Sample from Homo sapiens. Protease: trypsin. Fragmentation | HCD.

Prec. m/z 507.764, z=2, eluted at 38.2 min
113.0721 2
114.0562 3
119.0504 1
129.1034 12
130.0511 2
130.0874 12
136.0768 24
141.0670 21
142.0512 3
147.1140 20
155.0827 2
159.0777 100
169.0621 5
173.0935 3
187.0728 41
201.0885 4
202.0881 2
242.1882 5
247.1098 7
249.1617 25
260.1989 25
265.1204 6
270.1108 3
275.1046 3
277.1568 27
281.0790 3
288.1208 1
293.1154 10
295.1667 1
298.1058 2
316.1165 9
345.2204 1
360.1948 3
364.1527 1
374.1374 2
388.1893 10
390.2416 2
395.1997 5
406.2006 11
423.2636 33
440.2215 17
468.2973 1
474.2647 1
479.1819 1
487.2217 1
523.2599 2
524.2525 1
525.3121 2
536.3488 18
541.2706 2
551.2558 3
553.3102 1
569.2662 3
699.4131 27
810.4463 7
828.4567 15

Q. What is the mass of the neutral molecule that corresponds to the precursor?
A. By the relation M = (m/z − 1.00728) × 2, M is 1013.513 Da.

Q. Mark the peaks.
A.
y1-18: 129.1034
y1-17: 130.0874
Imm-Y: 136.0768
y1: 147.1140
a2: 159.0777
b2-18: 169.0621
int AQ(deam)-28: 173.0935
b2: 187.0728
int AQ(deam): 201.0885
y2-18: 242.1882
int YL-28: 249.1617
y2: 260.1989
int Q(deam)Y-28: 265.1204
int YL: 277.1568
a3: 288.1208
int Q(deam)Y: 293.1154
b3-18: 298.1058
b3: 316.1165
int AQ(deam)Y: 364.1527
int LYL: 390.2416
int Q(deam)YL: 406.2006
y3: 423.2636
int YLY: 440.2215
b4: 479.1819
y4: 536.3488
int YLYL: 553.3102
int Q(deam)YLY: 569.2662
y5: 699.4131
y6: 828.4567

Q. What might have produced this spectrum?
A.
1. DAQ(deam)YLYLK (prob. 0.99)

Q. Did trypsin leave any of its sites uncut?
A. Missed cleavages: none.